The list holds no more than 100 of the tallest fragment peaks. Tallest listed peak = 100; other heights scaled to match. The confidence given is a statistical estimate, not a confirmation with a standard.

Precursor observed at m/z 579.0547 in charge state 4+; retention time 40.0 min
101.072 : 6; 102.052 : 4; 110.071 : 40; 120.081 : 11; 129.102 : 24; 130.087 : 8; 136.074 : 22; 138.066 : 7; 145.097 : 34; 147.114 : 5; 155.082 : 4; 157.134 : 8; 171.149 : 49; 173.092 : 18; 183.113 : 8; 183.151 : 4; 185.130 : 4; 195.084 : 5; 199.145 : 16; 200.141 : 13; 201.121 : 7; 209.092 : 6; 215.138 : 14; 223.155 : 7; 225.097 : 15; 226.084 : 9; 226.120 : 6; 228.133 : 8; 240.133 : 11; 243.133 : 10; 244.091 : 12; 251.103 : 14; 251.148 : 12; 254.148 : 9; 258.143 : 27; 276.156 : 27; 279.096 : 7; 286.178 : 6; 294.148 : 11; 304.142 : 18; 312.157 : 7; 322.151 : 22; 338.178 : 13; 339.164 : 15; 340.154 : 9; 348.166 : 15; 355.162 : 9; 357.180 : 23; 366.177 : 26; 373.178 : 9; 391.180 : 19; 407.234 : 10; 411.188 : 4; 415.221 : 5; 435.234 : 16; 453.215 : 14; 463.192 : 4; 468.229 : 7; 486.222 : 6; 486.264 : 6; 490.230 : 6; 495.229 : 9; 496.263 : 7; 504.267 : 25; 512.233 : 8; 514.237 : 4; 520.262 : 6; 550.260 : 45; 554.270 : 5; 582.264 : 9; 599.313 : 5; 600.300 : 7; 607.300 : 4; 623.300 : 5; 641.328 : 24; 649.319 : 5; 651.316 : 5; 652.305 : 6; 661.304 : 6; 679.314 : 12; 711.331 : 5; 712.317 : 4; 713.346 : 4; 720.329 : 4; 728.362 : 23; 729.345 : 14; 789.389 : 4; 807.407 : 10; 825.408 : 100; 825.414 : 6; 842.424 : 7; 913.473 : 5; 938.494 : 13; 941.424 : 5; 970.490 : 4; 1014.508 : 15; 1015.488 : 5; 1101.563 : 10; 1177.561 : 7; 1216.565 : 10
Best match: VVTALENLEKDYLPSHLDEK
Match confidence: 99%
Modifications: none; Precursor error: -0.1 ppm; Cleavages seen: 10 of 19; Organism: Oryctolagus cuniculus; Neutral mass: 2312.190 Da; Order not shown by the fragments: T3-D11
Assignments: 110.071 is imm. H | 129.102 is y1-H2O | 130.087 is y1-NH3 | 136.074 is imm. Y | 147.114 is y1 | 171.149 is a2 | 199.145 is b2 | 258.143 is y2-H2O | 276.156 is y2 | 286.178 is TAL internal | 304.142 is PSH-H2O internal | 312.157 is y5-H2O++ | 322.151 is PSH internal | 357.180 is LEN internal | 366.177 is HLD internal | 373.178 is y3-H2O | 391.180 is y3 | 415.221 is TALE internal | 435.234 is LPSH internal | 486.222 is ENLE internal | 486.264 is y4-H2O | 504.267 is y4 | 550.260 is PSHLD internal | 641.328 is y5 | 711.331 is y6-NH3 | 728.362 is y6 | 807.407 is y7-H2O | 825.408 is y7 | 842.424 is y14-NH3++ | 938.494 is y8 | 1101.563 is y9

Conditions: The specimen is from Oryctolagus cuniculus cuniculus. Pooled sperm membrane protein extracts resolved by 1D SDS-PAGE, 5 gel slices in-gel trypsin digested; nanoLC C18 30-min gradient on TripleTOF 5600, data-dependent acquisition for SWATH spectral library. Experimental condition: strain: paternal line R; material: spermatozoa. Protease: trypsin. Instrument used: TripleTOF 5600.